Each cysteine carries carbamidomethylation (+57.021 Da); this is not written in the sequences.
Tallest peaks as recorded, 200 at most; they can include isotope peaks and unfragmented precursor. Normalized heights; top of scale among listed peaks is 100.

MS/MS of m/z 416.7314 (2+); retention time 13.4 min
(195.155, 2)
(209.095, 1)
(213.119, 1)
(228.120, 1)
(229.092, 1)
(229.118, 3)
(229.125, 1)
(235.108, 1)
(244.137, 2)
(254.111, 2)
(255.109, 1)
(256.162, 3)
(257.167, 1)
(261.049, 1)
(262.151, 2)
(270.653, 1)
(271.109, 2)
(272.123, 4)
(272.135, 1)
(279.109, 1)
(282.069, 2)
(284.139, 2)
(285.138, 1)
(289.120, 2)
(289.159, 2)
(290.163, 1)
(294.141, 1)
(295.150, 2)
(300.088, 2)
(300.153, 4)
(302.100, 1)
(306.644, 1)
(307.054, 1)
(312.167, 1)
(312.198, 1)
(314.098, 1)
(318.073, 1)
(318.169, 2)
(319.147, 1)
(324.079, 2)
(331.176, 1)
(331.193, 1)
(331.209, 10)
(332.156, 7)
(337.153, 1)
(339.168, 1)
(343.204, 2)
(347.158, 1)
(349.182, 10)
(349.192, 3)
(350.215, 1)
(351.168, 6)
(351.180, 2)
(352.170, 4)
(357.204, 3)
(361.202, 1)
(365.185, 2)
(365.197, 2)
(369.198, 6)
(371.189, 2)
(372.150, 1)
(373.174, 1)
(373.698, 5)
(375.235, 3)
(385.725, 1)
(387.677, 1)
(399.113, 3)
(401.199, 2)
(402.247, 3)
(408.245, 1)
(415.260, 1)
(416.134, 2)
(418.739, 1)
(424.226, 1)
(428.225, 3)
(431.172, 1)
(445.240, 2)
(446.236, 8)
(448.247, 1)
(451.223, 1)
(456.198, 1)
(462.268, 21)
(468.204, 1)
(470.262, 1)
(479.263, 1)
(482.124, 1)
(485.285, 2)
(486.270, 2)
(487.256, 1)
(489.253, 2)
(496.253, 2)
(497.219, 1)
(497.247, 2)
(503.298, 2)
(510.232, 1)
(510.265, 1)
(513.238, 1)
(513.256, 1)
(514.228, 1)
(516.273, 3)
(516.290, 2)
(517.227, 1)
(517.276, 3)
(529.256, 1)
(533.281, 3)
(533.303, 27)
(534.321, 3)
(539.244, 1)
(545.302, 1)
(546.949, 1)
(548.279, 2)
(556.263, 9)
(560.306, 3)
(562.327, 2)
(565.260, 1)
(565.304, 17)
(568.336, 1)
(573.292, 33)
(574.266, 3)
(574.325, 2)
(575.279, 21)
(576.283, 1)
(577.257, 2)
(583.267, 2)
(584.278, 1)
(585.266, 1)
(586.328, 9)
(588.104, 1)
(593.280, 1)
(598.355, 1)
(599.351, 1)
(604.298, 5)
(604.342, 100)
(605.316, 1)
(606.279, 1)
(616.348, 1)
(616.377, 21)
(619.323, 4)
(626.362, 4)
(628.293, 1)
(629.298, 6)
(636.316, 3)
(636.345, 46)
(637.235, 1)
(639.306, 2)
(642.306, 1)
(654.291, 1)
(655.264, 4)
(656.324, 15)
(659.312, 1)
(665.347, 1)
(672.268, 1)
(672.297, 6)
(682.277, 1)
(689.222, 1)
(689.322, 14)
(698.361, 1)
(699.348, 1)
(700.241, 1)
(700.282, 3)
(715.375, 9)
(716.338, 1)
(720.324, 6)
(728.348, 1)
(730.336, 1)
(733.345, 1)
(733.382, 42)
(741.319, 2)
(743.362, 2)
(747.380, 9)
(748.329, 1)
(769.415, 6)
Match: VEAALSSR
Confidence: 0.99
Modifications: none; Precursor error: +3.9 ppm; Share of listed intensity explained: 35%; Backbone bonds with an ion: 6 of 7; Taxon: Caulobacter vibrioides; Neutral mass: 831.448 Da
Fragment matches: 229.118 b2, 244.137 y2-H2O, 254.111 EAA-H2O internal, 262.151 y2, 272.123 EAA internal, 300.153 b3, 331.176 y3-H2O, 332.156 y3-NH3, 349.182 y3, 371.189 b4, 445.240 y4-NH3, 462.268 y4, 516.273 y5-NH3, 533.303 y5, 586.328 y6-H2O, 604.342 y6, 715.375 y7-H2O, 733.382 y7

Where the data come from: The sample was sourced from Caulobacter vibrioides NA1000. Digestion was done with trypsin. Mass spectrometer used: timsTOF Pro.